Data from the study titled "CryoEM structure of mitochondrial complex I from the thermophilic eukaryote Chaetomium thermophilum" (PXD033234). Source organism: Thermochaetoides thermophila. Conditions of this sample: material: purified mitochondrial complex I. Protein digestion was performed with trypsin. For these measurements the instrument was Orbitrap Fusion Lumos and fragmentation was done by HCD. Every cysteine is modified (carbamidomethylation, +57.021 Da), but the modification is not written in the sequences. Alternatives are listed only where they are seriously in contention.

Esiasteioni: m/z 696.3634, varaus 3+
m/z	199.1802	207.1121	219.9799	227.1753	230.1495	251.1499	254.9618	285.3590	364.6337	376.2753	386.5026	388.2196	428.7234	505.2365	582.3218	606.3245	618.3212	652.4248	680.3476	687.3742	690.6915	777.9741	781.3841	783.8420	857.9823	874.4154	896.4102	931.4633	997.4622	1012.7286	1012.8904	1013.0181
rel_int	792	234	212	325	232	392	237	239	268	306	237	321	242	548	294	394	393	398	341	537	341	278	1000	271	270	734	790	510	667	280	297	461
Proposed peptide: IILHLKDEQTDYLNESR
How sure: fairly high
Modified residues: none | Elemental formula: C91H147N25O31 | Theoretical neutral mass: 2086.0695 Da | Mass error: -0.5 ppm | Explained intensity: 47% | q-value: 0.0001 | Source protein: Heat shock protein hsp90-like protein (CTHT_0068330, G0SH15) | Order not fixed by the main ion series: H4-Q9, N14-R17
Labelled peaks:
y4 505.24
y5 618.32
y6 781.38
y7 896.41
y8 997.46
y14++ 874.42
b2 227.18
a2 199.18
precursor-NH3+++ 690.69
int LH 251.15